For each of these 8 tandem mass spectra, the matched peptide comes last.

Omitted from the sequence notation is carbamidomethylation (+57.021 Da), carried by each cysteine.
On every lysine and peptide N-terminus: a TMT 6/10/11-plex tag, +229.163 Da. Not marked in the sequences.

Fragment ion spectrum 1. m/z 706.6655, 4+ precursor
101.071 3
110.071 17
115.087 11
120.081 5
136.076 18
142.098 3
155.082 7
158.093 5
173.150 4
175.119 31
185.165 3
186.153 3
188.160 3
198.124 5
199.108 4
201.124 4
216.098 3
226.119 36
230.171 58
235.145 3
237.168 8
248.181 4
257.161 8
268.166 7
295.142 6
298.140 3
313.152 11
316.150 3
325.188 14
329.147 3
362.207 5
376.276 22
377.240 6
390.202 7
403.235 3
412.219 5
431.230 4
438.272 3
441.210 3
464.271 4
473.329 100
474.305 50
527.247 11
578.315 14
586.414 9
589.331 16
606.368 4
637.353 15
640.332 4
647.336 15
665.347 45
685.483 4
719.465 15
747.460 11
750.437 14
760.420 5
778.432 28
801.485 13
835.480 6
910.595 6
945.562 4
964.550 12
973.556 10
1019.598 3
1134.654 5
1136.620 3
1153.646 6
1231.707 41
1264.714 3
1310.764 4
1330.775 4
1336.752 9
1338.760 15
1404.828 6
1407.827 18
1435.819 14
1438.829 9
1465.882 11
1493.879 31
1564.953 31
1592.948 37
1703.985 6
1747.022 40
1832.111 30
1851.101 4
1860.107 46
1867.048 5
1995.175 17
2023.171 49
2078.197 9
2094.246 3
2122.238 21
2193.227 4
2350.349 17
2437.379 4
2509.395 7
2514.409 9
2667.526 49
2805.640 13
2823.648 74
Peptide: CKPEYKVPGLYVIDSIVR
How sure: 0.99
Modifications: only the fixed ones | Measured neutral mass: 2822.633 Da | Residues the ladder does not order: P3-E4, I16-V17
Peak identities:
175.119	y1 +R
474.305	y4 +SIV
589.331	y5 +D
801.485	y7 +VI
964.550	y8 +Y
1134.654	y10 +GL
1231.707	y11 +P
1330.775	y12 +V
1851.101	y14 +YK
390.202	b1 +C
747.460	b2 +K
973.556	b4 +PE
1136.620	b5 +Y
1493.879	b6 +K
1592.948	b7 +V
1747.022	b9 +PG
1860.107	b10 +L
2023.171	b11 +Y
2122.238	b12 +V
2350.349	b14 +ID
2437.379	b15 +S
158.093	y1-NH3
257.161	y2-NH3
362.207	a1
719.465	a2
945.562	a4
1465.882	a6
1564.953	a7
1832.111	a10
1995.175	a11
2094.246	a12
2823.648	p
268.166	internal PGL
298.140	internal IDS-H2O
316.150	internal IDS
431.230	internal PGLY
136.076	imm. Y
230.171	cleaved tag

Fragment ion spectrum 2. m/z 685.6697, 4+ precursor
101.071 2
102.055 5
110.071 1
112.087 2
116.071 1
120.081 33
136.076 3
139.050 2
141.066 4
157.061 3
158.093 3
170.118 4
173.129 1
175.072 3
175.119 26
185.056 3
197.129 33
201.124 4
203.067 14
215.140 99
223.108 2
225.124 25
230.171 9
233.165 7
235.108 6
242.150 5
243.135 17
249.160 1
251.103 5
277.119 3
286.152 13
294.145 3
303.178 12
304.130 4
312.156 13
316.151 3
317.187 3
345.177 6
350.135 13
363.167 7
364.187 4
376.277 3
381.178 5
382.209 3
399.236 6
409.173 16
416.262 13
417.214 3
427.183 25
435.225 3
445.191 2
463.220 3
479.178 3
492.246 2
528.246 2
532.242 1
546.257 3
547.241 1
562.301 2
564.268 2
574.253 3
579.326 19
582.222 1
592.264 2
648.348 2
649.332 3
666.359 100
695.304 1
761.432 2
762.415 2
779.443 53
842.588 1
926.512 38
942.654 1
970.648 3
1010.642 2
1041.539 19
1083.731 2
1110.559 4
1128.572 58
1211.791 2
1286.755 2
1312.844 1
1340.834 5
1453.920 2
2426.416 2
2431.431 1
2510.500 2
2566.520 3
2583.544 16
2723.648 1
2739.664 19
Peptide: AALKQLQEIFENYKK
How sure: 0.90
Modifications: only the fixed ones | Measured neutral mass: 2738.650 Da | Residues the ladder does not order: A1-K4, F10-E11, N12-K14
Peak identities:
376.277	y1 +K
1010.642	y4 +NYK
1286.755	y6 +FE
842.588	b4
970.648	b5 +Q
1083.731	b6 +L
1211.791	b7 +Q
1340.834	b8 +E
1453.920	b9 +I
942.654	a5
1312.844	a8
2739.664	p
101.071	imm. Q
102.055	imm. E
120.081	imm. F
136.076	imm. Y
230.171	cleaved tag

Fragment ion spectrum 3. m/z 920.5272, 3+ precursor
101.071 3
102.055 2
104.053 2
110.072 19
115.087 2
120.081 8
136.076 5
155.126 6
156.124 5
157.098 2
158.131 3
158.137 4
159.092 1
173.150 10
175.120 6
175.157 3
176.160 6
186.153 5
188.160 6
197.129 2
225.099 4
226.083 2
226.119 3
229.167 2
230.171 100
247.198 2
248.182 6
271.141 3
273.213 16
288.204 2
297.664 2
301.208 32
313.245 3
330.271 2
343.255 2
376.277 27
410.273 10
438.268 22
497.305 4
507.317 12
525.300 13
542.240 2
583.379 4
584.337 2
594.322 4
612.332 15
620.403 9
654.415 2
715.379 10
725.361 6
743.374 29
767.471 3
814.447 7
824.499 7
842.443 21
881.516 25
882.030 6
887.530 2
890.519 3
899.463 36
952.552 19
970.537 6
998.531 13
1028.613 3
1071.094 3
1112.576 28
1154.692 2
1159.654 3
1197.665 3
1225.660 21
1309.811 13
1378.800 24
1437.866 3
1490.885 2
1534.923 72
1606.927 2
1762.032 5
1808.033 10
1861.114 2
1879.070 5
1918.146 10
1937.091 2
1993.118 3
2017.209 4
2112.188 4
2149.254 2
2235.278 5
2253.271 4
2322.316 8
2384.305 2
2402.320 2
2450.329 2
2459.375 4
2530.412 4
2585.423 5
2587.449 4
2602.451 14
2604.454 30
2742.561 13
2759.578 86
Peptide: AHSSMVGVNLPQKAGGFLMK
How sure: 0.99
Modifications: only the fixed ones | Measured neutral mass: 2758.560 Da | Residues the ladder does not order: none
Peak identities:
376.277	y1 +K
507.317	y2 +M
620.403	y3 +L
767.471	y4 +F
824.499	y5 +G
881.516	y6 +G
952.552	y7 +A
1309.811	y8 +K
1437.866	y9 +Q
1534.923	y10 +P
1861.114	y13 +VNL
1918.146	y14 +G
2017.209	y15 +V
2235.278	y17 +SM
2322.316	y18 +S
2459.375	y19 +H
301.208	b1 +A
438.268	b2 +H
525.300	b3 +S
612.332	b4 +S
743.374	b5 +M
842.443	b6 +V
899.463	b7 +G
998.531	b8 +V
1112.576	b9 +N
1225.660	b10 +L
1808.033	b13 +PQK
1879.070	b14 +A
1993.118	b16 +GG
2253.271	b18 +FL
2384.305	b19 +M
594.322	b4-H2O
297.664	b4-H2O^2
725.361	b5-H2O
273.213	a1
410.273	a2
497.305	a3
584.337	a4
715.379	a5
814.447	a6
970.537	a8
1197.665	a10
2759.578	p
157.098	internal VG
225.099	internal HS
226.119	internal PQ
271.141	internal GVN
583.379	internal PQK
654.415	internal PQKA
101.071	imm. Q
104.053	imm. M
110.072	imm. H
120.081	imm. F
230.171	cleaved tag

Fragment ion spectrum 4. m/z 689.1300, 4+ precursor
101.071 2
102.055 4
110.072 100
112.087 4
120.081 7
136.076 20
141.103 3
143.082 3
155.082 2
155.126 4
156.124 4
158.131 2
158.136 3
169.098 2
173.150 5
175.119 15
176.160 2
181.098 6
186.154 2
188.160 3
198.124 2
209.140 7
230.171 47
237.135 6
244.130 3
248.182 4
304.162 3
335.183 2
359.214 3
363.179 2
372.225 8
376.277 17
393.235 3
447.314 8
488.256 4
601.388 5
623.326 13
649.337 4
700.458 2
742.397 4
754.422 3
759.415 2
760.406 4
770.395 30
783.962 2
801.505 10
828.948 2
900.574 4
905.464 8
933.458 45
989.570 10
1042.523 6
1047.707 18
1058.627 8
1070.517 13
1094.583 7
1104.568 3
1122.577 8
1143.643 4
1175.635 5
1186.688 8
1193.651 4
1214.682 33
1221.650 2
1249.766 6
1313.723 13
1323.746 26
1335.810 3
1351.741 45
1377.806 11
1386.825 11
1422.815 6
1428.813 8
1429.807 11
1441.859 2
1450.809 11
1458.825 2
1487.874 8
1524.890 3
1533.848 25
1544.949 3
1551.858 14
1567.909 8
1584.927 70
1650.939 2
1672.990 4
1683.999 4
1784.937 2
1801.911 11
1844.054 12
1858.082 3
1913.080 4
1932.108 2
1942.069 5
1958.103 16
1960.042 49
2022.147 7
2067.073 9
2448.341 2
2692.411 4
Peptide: YTEFYHVPTHSDASKKR
How sure: 0.99
Modifications: only the fixed ones | Measured neutral mass: 2752.491 Da | Residues the ladder does not order: T2-E3, S11-D12, A13-K16
Peak identities:
175.119	y1 +R
1047.707	y5
1249.766	y7 +SD
1386.825	y8 +H
1487.874	y9 +T
1584.927	y10 +P
1683.999	y11 +V
393.235	b1 +Y
623.326	b3 +TE
770.395	b4 +F
933.458	b5 +Y
1070.517	b6 +H
1567.909	y10-NH3
783.962	y10-H2O^2
742.397	a4
905.464	a5
1042.523	a6
102.055	imm. E
110.072	imm. H
112.087	imm. R-NH3
120.081	imm. F
136.076	imm. Y
230.171	cleaved tag

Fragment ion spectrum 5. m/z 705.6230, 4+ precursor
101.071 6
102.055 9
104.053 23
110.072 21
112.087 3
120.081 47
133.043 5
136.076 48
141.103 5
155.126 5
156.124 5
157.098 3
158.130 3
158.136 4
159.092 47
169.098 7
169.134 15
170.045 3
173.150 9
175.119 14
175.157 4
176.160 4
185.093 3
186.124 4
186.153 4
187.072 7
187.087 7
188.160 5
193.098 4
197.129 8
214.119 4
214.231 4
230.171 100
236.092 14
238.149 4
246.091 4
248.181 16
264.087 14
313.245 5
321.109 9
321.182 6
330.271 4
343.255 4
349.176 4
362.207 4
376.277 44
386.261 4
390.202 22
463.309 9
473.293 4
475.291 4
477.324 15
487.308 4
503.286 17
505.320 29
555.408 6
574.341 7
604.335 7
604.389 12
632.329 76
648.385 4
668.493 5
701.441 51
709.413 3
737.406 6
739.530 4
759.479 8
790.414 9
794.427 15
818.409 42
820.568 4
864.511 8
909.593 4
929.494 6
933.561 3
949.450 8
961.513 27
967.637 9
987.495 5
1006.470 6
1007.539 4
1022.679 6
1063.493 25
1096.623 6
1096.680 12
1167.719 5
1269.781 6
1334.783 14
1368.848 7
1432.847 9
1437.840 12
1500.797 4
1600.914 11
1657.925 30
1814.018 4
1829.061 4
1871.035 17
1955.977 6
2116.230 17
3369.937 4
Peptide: CIEWMGGVGYTKDYPVEK
How sure: 0.99
Modifications: only the fixed ones | Measured neutral mass: 2818.463 Da | Residues the ladder does not order: T11-D13
Peak identities:
376.277	y1 +K
505.320	y2 +E
604.389	y3 +V
701.441	y4 +P
864.511	y5 +Y
1437.840	y8 +TKD
1600.914	y9 +Y
1657.925	y10 +G
1814.018	y12 +GV
1871.035	y13 +G
390.202	b1 +C
503.286	b2 +I
632.329	b3 +E
818.409	b4 +W
949.450	b5 +M
1006.470	b6 +G
1063.493	b7 +G
1955.977	b13
487.308	y2-H2O
362.207	a1
475.291	a2
604.335	a3
790.414	a4
157.098	internal GV
169.134	internal PV-CO
197.129	internal PV
214.119	internal GGV
246.091	internal MGG
473.293	internal KD
574.341	internal TKD
737.406	internal YTKD
102.055	imm. E
104.053	imm. M
133.043	imm. C(cam)
136.076	imm. Y
159.092	imm. W
230.171	cleaved tag

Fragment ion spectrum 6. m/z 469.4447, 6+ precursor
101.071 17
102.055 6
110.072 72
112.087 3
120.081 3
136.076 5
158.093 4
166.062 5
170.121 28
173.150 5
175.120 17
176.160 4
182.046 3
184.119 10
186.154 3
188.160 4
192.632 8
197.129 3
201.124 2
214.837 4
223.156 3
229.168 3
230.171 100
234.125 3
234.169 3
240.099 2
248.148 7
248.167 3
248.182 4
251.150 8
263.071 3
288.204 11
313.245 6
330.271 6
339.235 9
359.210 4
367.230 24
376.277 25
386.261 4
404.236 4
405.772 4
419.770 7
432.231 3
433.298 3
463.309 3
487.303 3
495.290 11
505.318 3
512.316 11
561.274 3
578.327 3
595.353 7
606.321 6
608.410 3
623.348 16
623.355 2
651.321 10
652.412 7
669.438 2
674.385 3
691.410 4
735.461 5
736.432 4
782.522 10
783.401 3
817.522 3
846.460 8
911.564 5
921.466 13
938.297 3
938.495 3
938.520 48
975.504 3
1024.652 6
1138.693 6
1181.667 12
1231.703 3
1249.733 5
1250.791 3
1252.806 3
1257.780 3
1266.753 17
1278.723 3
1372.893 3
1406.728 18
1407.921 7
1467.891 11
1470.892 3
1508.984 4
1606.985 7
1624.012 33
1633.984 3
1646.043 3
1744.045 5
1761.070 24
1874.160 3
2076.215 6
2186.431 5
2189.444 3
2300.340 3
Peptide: HQQLSDLHKQNLEIHRK
How sure: 0.99
Modifications: only the fixed ones | Measured neutral mass: 2810.625 Da | Residues the ladder does not order: S5-D6, H15-R16
Peak identities:
376.277	y1 +K
669.438	y3 +HR
782.522	y4 +I
911.564	y5 +E
1024.652	y6 +L
1138.693	y7 +N
1266.753	y8 +Q
1624.012	y9 +K
1761.070	y10 +H
1874.160	y11 +L
2076.215	y13 +SD
367.230	b1 +H
184.119	b1^2
495.290	b2 +Q
248.148	b2^2
623.348	b3 +Q
736.432	b4 +L
938.495	b6 +SD
652.412	y3-NH3
1249.733	y8-NH3
1606.985	y9-NH3
1744.045	y10-NH3
2300.340	y15-NH3
606.321	b3-NH3
921.466	b6-NH3
339.235	a1
595.353	a3
201.124	internal LS
223.156	internal LH-CO
251.150	internal LH
608.410	internal LHK
101.071	imm. Q
102.055	imm. E
110.072	imm. H
112.087	imm. R-NH3
230.171	cleaved tag

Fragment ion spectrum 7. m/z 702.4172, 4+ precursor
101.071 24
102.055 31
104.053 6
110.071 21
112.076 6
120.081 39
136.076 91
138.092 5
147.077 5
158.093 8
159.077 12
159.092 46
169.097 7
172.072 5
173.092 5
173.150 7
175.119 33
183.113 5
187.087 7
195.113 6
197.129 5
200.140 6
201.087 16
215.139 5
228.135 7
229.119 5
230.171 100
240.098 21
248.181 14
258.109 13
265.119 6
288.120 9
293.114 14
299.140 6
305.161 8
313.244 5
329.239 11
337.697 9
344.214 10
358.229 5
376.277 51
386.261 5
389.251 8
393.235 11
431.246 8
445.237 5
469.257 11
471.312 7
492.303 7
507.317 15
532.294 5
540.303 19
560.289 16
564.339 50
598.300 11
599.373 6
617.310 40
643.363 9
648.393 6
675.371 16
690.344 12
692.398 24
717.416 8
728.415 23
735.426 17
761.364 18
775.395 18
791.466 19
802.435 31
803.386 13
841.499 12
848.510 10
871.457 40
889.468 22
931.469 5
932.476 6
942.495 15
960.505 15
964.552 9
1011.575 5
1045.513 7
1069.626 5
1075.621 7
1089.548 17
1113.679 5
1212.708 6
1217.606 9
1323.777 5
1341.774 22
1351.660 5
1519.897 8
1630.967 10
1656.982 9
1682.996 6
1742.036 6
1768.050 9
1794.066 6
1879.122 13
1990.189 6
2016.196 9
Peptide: QIQELVEAIVLPMNHKEK
How sure: 0.90
Modifications: only the fixed ones | Measured neutral mass: 2805.640 Da | Residues the ladder does not order: V6-L11, P12-M13, N14-E17
Peak identities:
376.277	y1 +K
1113.679	y5
1341.774	y7 +PM
358.229	b1 +Q
471.312	b2 +I
599.373	b3 +Q
728.415	b4 +E
841.499	b5 +L
101.071	imm. Q
102.055	imm. E
104.053	imm. M
110.071	imm. H
230.171	cleaved tag

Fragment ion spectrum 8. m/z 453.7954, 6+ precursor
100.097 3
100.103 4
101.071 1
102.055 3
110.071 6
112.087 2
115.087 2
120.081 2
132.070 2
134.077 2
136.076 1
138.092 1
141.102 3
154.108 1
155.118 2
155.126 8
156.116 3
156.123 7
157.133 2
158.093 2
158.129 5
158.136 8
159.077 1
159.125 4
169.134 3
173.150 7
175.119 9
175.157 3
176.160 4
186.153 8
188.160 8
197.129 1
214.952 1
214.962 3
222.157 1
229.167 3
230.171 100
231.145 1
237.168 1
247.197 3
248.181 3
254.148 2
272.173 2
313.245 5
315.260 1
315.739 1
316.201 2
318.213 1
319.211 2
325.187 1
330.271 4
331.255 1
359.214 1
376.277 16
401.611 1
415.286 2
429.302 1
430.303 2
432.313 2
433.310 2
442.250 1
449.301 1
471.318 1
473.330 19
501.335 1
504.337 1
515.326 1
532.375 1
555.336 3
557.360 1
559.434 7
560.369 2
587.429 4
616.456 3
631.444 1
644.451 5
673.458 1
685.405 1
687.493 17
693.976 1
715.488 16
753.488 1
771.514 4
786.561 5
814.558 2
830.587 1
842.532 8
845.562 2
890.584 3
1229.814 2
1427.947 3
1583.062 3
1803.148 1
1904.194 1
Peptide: KLLDDIKM[Oxidation]LNKPK
How sure: 0.90
Modifications: oxidation on M8 | Measured neutral mass: 2716.729 Da | Residues the ladder does not order: L2-N10
Peak identities:
376.277	y1 +K
473.330	y2 +P
237.168	y2^2
830.587	y3 +K
587.429	b1 +K
559.434	a1
230.171	cleaved tag

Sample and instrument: Biological source: Homo sapiens. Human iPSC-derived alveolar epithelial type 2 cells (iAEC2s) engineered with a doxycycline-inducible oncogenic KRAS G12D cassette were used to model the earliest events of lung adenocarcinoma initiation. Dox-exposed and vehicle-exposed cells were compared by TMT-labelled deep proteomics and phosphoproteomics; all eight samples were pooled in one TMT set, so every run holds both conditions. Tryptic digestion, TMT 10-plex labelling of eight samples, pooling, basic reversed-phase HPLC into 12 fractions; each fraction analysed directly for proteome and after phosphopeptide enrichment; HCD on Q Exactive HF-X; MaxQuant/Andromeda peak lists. The digestion used trypsin. Spectra from Q Exactive HF-X. Fragment peaks have been charge-reduced to 1+ wherever their charge could be determined.